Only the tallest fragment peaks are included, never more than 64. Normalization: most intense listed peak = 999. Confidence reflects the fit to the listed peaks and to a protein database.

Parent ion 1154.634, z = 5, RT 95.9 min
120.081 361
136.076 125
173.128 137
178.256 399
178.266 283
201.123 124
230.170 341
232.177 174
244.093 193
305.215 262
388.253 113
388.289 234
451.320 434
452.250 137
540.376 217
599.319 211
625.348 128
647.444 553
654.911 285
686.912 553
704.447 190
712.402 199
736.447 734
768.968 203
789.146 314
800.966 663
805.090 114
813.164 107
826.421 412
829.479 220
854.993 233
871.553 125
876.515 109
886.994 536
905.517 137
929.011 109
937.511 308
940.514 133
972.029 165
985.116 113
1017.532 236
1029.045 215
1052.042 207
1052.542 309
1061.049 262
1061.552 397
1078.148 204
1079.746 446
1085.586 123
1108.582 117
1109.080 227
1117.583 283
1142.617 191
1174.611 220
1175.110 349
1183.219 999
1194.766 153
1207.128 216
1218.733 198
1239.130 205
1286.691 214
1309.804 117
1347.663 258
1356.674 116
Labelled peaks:
y(1): 451.320
y(3): 647.444
y(4): 1079.746
y(4)++: 540.376
y(5): 1194.766
y(6): 1309.804
y(7)++: 871.553
y(9)++: 985.116
y(11)++: 1078.148
y(13)++: 1183.219
y(13)+++: 789.146
y(14)++: 1218.733
b(1): 452.250
b(2): 599.319
b(3): 712.402
b(5): 940.514
b(6)++: 686.912
b(7)++: 736.447
b(8)++: 800.966
b(9)++: 829.479
b(10)++: 886.994
b(11)++: 937.511
b(12)++: 1017.532
b(13)++: 1061.049
b(14)++: 1117.583
b(15)++: 1174.611
b(16)++: 1239.130
b(5)-CH4SO: 876.515
b(11)-NH3++: 929.011
b(13)-H2O++: 1052.042
b(13)-NH3++: 1052.542
b(14)-H2O++: 1108.582
b(14)-NH3++: 1109.080
b(18)-NH3++: 1347.663
int(SL-CO): 173.128
int(SL): 201.123
int(NE): 244.093
immonium F: 120.081
immonium Y: 136.076
tag ion: 305.215
b(13)++ isotope: 1061.552
b(15)++ isotope: 1175.110
Assignment: [TMTpro]-M[Oxidation]FILDK[TMTpro]VEGDTC[Carbamidomethyl]SLNEFSITGSTYAPIGEVQK[TMTpro]DDK[TMTpro]PVK[TMTpro], 0.99
Elemental formula: C226[13C]35H420N50[15N]10O79S2; Calculated monoisotopic mass: 5768.1011 Da; Intensity explained: 72%; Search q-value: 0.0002; Protein: Sarcoplasmic/endoplasmic reticulum calcium ATPase 2 (Atp2a2, O55143); Protein positions: 366-403; Taxon: Mus musculus; Observed mass: 5768.134 Da

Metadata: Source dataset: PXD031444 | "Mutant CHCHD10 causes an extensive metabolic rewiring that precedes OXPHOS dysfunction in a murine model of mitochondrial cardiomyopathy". The sample analysed here came from Mus musculus. Enzyme: trypsin. How were the spectra acquired? On Orbitrap Fusion Lumos, using HCD.